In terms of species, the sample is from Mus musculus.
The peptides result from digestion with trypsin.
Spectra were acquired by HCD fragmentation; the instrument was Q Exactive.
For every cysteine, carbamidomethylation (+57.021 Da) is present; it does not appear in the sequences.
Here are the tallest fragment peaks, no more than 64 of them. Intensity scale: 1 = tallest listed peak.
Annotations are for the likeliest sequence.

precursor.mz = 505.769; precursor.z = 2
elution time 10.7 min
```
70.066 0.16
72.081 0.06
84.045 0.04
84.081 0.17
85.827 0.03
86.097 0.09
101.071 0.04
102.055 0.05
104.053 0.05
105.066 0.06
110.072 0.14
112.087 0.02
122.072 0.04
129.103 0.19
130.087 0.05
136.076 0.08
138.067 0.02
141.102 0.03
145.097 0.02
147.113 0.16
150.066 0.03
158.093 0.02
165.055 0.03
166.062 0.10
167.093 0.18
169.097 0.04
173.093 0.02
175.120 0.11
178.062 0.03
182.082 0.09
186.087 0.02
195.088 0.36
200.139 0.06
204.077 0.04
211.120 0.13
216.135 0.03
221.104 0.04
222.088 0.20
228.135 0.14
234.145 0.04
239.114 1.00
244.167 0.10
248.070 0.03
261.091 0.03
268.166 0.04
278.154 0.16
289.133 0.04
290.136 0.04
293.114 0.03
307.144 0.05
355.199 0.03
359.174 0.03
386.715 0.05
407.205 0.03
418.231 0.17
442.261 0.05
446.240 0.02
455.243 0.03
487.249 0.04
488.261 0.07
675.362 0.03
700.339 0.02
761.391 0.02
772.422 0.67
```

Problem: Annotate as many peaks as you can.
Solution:
y1: 147.11
y2: 234.15
y4: 418.23
y7: 675.36
y8: 772.42
y8(2+): 386.72
y9(2+): 455.24
b2: 239.11
b4: 407.21
y1-18: 129.10
y1-17: 130.09
y2-18: 216.14
y5-18: 487.25
y9-18(2+): 446.24
b2-18: 221.10
b5-18: 488.26
a2: 211.12
int(PA-28): 141.10
int(PA): 169.10
int(PAV): 268.17
int(PAVS): 355.20
immonium P: 70.07
immonium V: 72.08
immonium K-17: 84.08
immonium H: 110.07

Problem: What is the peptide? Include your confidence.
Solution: THPAVSPSSK (0.99)

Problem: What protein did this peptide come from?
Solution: Ankyrin-2 (Ank2, Q8C8R3), residues 1772 to 1781.